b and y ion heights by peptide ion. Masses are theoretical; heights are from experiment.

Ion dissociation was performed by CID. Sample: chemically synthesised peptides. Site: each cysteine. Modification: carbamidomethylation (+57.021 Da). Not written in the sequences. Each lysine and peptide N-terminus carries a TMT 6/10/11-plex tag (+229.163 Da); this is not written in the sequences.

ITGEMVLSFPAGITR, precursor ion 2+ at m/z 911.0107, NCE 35
276.1666:20 "y2"
343.2543:410 "b1"
389.2507:10 "y3"
444.3019:190 "b2"
446.2722:60 "y4"
501.3234:100 "b3"
517.3093:30 "y5"
596.3314:30 "y11^2"
614.3621:700 "y6"
630.3660:630 "b4"
660.8527:10 "y12^2"
689.3634:10 "y13^2"
739.8872:30 "y14^2"
761.4065:1000 "b5"
848.4625:700 "y8"
860.4749:790 "b6"
961.5466:710 "y9"
973.5590:600 "b7"
1060.6150:750 "y10"
1191.6554:630 "y11"
1207.6594:120 "b9"
1304.7122:30 "b10"
1320.6980:110 "y12"
1375.7493:70 "b11"
1377.7195:410 "y13"
1432.7708:30 "b12"
1478.7672:1000 "y14"
1545.8549:50 "b13"
1646.9025:90 "b14"

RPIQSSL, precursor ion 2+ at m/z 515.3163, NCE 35
219.1339:111 "y2"
362.7370:333 "b4^2"
386.2713:333 "b1"
406.2530:333 "b5^2"
434.2245:167 "y4"
449.7690:1000 "b6^2"
483.3241:167 "b2"
596.4081:167 "b3"
644.3614:167 "y6"
724.4667:111 "b4"
811.4988:56 "b5"
898.5308:56 "b6"

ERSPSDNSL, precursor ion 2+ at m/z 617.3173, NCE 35
359.2128:20 "b1"
393.7190:20 "b5^2"
451.2325:1000 "b6^2"
508.2539:90 "b7^2"
515.3139:20 "b2"
551.7700:140 "b8^2"
602.3459:70 "b3"
632.2886:20 "y6"
719.3206:10 "y7"
875.4218:20 "y8"
901.4577:20 "b6"

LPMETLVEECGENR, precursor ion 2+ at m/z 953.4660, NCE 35
289.1619:31 "y2"
343.2543:246 "b1"
447.1745:15 "y7^2"
475.2259:15 "y4"
571.3475:31 "b3"
635.2566:123 "y5"
668.2959:15 "y11^2"
700.3901:108 "b4"
764.2992:169 "y6"
782.3425:46 "y13^2"
801.4378:77 "b5"
893.3418:138 "y7"
914.5219:138 "b6"
992.4102:138 "y8"
1013.5903:123 "b7"
1105.4943:77 "y9"
1142.6328:138 "b8"
1206.5419:185 "y10"
1271.6754:108 "b9"
1335.5845:77 "y11"
1431.7061:15 "b10"
1466.6250:31 "y12"
1563.6777:1000 "y13"
1617.7701:62 "b12"
1731.8131:46 "b13"

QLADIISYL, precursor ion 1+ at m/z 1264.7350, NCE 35
358.2288:30 "b1"
471.3128:90 "b2"
542.3500:110 "b3"
657.3769:1000 "b4"
770.4610:810 "b5"
883.5450:960 "b6"
970.5771:460 "b7"
1133.6404:260 "b8"

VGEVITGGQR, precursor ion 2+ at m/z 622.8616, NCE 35
175.1190:10 "y1"
303.1775:10 "y2"
329.2386:280 "b1"
360.1990:20 "y3"
365.7140:30 "y7^2"
386.2601:110 "b2"
417.2205:90 "y4"
458.7460:10 "y9^2"
515.3027:740 "b3"
518.2681:180 "y5"
631.3522:200 "y6"
727.4551:630 "b5"
730.4206:560 "y7"
828.5028:330 "b6"
859.4632:120 "y8"
885.5243:150 "b7"
916.4847:1000 "y9"
942.5458:170 "b8"
1070.6044:270 "b9"

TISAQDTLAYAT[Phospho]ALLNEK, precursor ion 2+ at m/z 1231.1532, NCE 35
376.2757:140 "y1"
444.3019:100 "b2"
505.3183:100 "y2"
531.3340:110 "b3"
602.3711:130 "b4"
619.3613:240 "y3"
666.3441:20 "y9^2"
730.4297:190 "b5"
732.4453:260 "y4"
758.4047:20 "y11^2"
845.5294:1000 "y5"
866.4420:40 "y13^2"
916.5665:780 "y6"
930.4713:60 "y14^2"
946.5043:270 "b7"
965.9899:30 "y15^2"
1009.5059:50 "y16^2"
1059.5884:510 "b8"
1066.0479:50 "y17^2"
1097.5806:150 "y7"
1130.6255:750 "b9"
1168.6177:230 "y8"
1293.6888:420 "b10"
1331.6809:150 "y9"
1364.7260:200 "b11"
1402.7180:190 "y10"
1515.8021:50 "y11"
1545.7399:20 "b12"
1616.8499:290 "y12"
1729.8611:70 "b14"
1731.8767:50 "y13"
1842.9452:90 "b15"
1859.9353:30 "y14"
1930.9724:20 "y15"
1956.9880:30 "b16"

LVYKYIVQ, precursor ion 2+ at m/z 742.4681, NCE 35
343.2543:60 "b1"
442.3227:70 "b2"
481.8256:50 "b4^2"
563.3572:330 "b5^2"
605.3860:130 "b3"
619.8993:490 "b6^2"
669.4335:1000 "b7^2"
879.5501:40 "y5"
962.6439:20 "b4"
1042.6134:80 "y6"
1125.7073:20 "b5"
1141.6819:70 "y7"
1238.7913:30 "b6"
1337.8597:20 "b7"

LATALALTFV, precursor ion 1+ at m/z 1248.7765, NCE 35
414.2914:40 "b2"
515.3391:70 "b3"
586.3762:190 "b4"
699.4603:370 "b5"
770.4974:740 "b6"
883.5814:1000 "b7"
984.6291:870 "b8"
1131.6975:360 "b9"

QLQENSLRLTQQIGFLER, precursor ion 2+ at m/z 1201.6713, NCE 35
358.2288:80 "b1"
471.3128:160 "b2"
546.2958:40 "y9^2"
599.3714:280 "b3"
602.8379:40 "y10^2"
621.3355:160 "y5"
706.9066:80 "b10^2"
728.4140:320 "b4"
734.4196:120 "y6"
780.9465:80 "y13^2"
834.9651:440 "b12^2"
837.9680:280 "y14^2"
842.4570:120 "b5"
862.4781:80 "y7"
891.5072:400 "b13^2"
902.4892:120 "y15^2"
920.0179:280 "b14^2"
929.4890:280 "b6"
966.5185:80 "y16^2"
990.5367:160 "y8"
993.5521:360 "b15^2"
1023.0605:280 "y17^2"
1042.5730:160 "b7"
1050.0941:80 "b16^2"
1091.5844:200 "y9"
1114.6155:1000 "b17^2"
1204.6685:120 "y10"
1311.7582:200 "b9"
1360.7695:120 "y11"
1412.8059:200 "b10"
1473.8536:40 "y12"
1560.8856:120 "y13"
1668.9231:200 "b12"
1674.9286:360 "y14"
1782.0071:240 "b13"
1839.0286:40 "b14"
1986.0970:120 "b15"